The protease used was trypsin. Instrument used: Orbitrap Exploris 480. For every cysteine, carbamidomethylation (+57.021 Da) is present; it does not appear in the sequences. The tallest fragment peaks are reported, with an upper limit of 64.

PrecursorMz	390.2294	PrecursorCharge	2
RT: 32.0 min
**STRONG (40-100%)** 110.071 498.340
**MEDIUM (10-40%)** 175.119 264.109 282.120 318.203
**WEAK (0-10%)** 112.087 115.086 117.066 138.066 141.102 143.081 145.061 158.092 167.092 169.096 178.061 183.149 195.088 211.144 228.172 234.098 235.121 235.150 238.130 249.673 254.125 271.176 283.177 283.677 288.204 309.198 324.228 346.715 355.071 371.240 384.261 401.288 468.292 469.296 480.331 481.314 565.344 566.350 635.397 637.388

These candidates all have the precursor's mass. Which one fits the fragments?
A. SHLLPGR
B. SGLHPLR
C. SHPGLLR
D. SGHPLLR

D, that is, SGHPLLR. Looking at matched b and y ions, we get 2 for A, 6 for B, 4 for C and 10 for D.

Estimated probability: 0.99
Interpreted peaks: [(175.119, "y(1)"), (288.204, "y(2)"), (401.288, "y(3)"), (498.340, "y(4)"), (249.673, "y(4)++"), (635.397, "y(5)"), (318.203, "y(5)++"), (346.715, "y(6)++"), (145.061, "b(2)"), (282.120, "b(3)"), (158.092, "y(1)-NH3"), (271.176, "y(2)-NH3"), (384.261, "y(3)-NH3"), (480.331, "y(4)-H2O"), (481.314, "y(4)-NH3"), (264.109, "b(3)-H2O"), (117.066, "a(2)"), (254.125, "a(3)"), (167.092, "internal GH-CO"), (183.149, "internal PL-CO"), (195.088, "internal GH"), (211.144, "internal PL"), (235.121, "internal HP"), (324.228, "internal PLL"), (110.071, "H immonium"), (112.087, "R-NH3 immonium")]